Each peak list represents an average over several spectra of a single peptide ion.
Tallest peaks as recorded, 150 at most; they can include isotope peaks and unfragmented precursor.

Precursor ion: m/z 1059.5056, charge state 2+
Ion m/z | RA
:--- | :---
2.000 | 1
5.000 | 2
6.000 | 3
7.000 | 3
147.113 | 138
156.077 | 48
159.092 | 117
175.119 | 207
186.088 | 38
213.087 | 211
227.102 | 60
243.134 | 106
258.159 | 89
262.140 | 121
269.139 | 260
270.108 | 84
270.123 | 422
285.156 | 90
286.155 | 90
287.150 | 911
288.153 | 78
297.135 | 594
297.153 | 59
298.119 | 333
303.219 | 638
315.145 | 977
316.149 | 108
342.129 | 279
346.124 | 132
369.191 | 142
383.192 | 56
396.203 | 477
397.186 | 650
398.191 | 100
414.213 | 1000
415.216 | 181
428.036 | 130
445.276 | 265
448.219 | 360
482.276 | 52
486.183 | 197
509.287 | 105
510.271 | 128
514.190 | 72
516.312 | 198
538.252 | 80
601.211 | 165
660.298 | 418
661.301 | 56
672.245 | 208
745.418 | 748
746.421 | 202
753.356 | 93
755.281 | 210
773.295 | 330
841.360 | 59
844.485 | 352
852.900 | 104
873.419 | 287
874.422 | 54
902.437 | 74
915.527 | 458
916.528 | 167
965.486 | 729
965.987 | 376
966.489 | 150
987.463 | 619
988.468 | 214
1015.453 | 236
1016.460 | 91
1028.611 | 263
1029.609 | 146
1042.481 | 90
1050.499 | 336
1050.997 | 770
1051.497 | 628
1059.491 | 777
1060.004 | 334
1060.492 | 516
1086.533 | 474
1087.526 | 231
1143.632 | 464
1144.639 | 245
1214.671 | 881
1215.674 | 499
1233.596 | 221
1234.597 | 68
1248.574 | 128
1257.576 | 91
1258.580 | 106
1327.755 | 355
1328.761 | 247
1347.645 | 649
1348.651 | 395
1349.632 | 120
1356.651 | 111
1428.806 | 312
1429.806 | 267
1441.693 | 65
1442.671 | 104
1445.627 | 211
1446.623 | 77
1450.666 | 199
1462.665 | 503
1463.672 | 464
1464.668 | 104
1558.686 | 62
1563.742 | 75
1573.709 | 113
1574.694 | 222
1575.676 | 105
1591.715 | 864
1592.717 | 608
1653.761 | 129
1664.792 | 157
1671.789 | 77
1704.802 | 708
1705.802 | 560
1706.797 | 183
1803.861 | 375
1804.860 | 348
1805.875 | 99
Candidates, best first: {"QWVIEDNFVNGRPDWDK": "99%"}
Share of listed intensity explained: 62%
Peak identities: 414.213 b3, 315.145 b2, 287.150 a2, 1591.715 y13, 1059.491 parent^2, 1050.997 parent-NH3^2, 1704.802 y14, 397.186 b3-NH3, 1347.645 y11, 1051.497 parent-NH3^2 13C, 987.463 y8, 1592.717 y13 13C, 297.135 b2-H2O, 1705.802 y14 13C, 1060.492 parent^2 13C2, 1462.665 y12, 396.203 b3-H2O, 1086.533 y9, 1463.672 y12 13C, 660.298 y5, 1348.651 y11 13C, 1803.861 y15, 448.219 y3, 1804.860 y15 13C, 1050.499 parent-H2O^2, 1060.004 parent^2 13C, 298.119 b2-NH3, 873.419 y7, 1015.453 b8-NH3, 1087.526 y9 13C, 1574.694 y13-NH3, 1233.596 y10, 988.468 y8 13C, 213.087 internal-PD, 1706.797 y14 13C2, 415.216 b3 13C, 369.191 internal-RPD, 147.113 y1, 1653.761 b14-NH3, 510.271 b4-NH3, 262.140 y2, 1349.632 y11 13C2, 159.092 W immonium, 1573.709 y13-H2O, 316.149 b2 13C, 243.134 internal-IE, 509.287 b4-H2O, 1575.676 y13-NH3 13C, 852.900 y14^2, 1464.668 y12 13C2, 398.191 b3-NH3 13C, 1805.875 y15 13C2, 753.356 b6-H2O, 1016.460 b8-NH3 13C, 286.155 internal-WV, 258.159 internal-WV-CO, 288.153 a2 13C, 902.437 y15^2, 514.190 internal-PDWD, 1234.597 y10 13C, 1441.693 b12-NH3, 661.301 y5 13C, 874.422 y7 13C

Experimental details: The sample under study is from Escherichia coli. The technique used to fragment the peptides was HCD.